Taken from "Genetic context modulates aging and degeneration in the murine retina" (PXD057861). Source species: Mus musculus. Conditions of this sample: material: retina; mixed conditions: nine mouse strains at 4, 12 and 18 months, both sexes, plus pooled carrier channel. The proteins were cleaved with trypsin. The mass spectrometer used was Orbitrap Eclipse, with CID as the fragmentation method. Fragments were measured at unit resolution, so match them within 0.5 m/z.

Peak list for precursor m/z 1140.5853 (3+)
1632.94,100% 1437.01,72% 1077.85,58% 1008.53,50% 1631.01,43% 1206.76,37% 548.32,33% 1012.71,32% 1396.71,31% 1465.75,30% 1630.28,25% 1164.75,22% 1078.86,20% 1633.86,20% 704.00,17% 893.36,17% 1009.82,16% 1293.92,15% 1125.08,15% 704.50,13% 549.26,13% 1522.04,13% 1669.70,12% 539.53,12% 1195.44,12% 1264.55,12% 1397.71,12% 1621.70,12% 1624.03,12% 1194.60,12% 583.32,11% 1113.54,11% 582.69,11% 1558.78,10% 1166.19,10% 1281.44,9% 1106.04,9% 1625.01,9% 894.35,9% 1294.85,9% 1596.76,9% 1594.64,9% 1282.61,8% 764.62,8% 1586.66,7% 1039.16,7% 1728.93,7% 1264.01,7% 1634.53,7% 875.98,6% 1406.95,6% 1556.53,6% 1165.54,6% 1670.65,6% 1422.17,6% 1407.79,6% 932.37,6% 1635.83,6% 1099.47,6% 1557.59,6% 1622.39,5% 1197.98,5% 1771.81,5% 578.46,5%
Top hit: (tmtpro)-WSWEDWSDC(cam)LTQDLESPK(tmtpro)PK(tmtpro)
How sure: 99%
Mods: a TMTpro tag on the N-terminus, carbamidomethylation on C9, a TMTpro tag on K18 and a TMTpro tag on K20
Calculated mass: 3418.7325 Da
Cleavages seen: 15 of 19
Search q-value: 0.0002
Organism: Mus musculus
Peak identities: 548.32 -> y_2, 1077.85 -> y_4, 539.53 -> y_4(2+), 1164.75 -> y_5, 1293.92 -> y_6, 1406.95 -> y_7, 704.00 -> y_7(2+), 1522.04 -> y_8, 875.98 -> y_10(2+), 1012.71 -> y_12(2+), 1113.54 -> y_14(2+), 1206.76 -> y_15(2+), 1264.55 -> y_16(2+), 1422.17 -> y_18(2+), 578.46 -> b_2, 764.62 -> b_3, 893.36 -> b_4, 1008.53 -> b_5, 1194.60 -> b_6, 1281.44 -> b_7, 1396.71 -> b_8, 1556.53 -> b_9, 1669.70 -> b_10, 1437.01 -> b_18(2+), 1632.94 -> y_9-NH3, 549.26 -> y_2 M+1, 894.35 -> b_4 M+1, 1078.86 -> y_4 M+1, 1282.61 -> b_7 M+1, 1294.85 -> y_6 M+1, 1397.71 -> b_8 M+1, 1407.79 -> y_7 M+1, 1557.59 -> b_9 M+1, 1633.86 -> y_9-NH3 M+1, 1670.65 -> b_10 M+1